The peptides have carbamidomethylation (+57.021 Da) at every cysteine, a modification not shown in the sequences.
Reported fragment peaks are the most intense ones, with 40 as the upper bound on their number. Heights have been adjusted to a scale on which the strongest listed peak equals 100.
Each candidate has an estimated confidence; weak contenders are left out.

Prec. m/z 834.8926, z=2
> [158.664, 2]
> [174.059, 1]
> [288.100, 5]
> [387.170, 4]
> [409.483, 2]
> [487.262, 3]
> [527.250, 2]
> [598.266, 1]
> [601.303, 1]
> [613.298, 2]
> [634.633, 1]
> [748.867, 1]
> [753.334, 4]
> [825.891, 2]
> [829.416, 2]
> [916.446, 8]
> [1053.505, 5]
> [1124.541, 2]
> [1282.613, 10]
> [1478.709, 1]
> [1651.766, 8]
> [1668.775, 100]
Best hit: [Acetyl]-MNVGTAHSEVNPNTR (99%)
Modified residues: acetylation on the N-terminus
Chemical formula: C67H109N23O25S
Theoretical neutral mass: 1667.7686 Da
Share of listed intensity explained: 91%
Backbone bonds with an ion: 10 of 14
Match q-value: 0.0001
Species: Homo sapiens
Fragment annotation:
- y4, 487.262
- y5, 601.303
- y7, 829.416
- y8, 916.446
- y9, 1053.505
- y9++, 527.250
- y10, 1124.541
- y11++, 613.298
- y12, 1282.613
- b1, 174.059
- b2, 288.100
- b3, 387.170
- b7, 753.334
- b6-H2O, 598.266
- precursor-H2O++, 825.891
- precursor, 1668.775

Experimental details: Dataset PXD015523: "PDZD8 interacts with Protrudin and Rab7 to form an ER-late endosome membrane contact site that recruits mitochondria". Species: Homo sapiens. Sample conditions: strain: HCT116; material: cells; treatment: DSP crosslinking; extract: immunoprecipitation, on-bead tryptic digest. Proteins were proteolysed with trypsin. Instrument: Q Exactive Plus. These are deconvoluted peaks, so an ion of higher charge, the precursor included, can appear at its 1+ m/z.